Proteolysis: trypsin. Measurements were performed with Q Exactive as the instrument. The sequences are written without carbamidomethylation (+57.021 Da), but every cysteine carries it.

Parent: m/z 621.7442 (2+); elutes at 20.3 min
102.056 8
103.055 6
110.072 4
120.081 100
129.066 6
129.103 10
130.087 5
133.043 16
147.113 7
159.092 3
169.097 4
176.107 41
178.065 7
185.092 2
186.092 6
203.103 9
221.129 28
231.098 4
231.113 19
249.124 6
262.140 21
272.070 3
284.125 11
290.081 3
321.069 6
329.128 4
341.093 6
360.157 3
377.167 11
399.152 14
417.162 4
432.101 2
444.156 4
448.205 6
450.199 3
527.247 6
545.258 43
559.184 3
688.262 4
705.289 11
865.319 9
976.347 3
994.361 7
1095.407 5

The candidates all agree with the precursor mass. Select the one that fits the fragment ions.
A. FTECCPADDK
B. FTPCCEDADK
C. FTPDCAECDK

Selected: A, FTECCPADDK. Match counts for b and y ions: 10 for A, 6 for B and 5 for C.

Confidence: confident
Peaks accounted for: [(102.056, "imm E"), (120.081, "imm F"), (129.103, "y1-H2O"), (130.087, "y1-NH3"), (133.043, "imm C(cam)"), (147.113, "y1"), (169.097, "int(PA)"), (203.103, "int(TE-CO)"), (221.129, "a2"), (231.098, "int(TE)"), (231.113, "b2-H2O"), (249.124, "b2"), (262.140, "y2"), (272.070, "int(EC-H2O)"), (284.125, "int(PAD)"), (290.081, "int(EC)"), (321.069, "int(CC)"), (329.128, "int(CPA)"), (360.157, "b3-H2O"), (377.167, "y3"), (399.152, "int(PADD)"), (444.156, "int(CPAD)"), (448.205, "y4"), (527.247, "y5-H2O"), (545.258, "y5"), (688.262, "y6-NH3"), (705.289, "y6"), (865.319, "y7"), (976.347, "y8-H2O"), (994.361, "y8"), (1095.407, "y9")]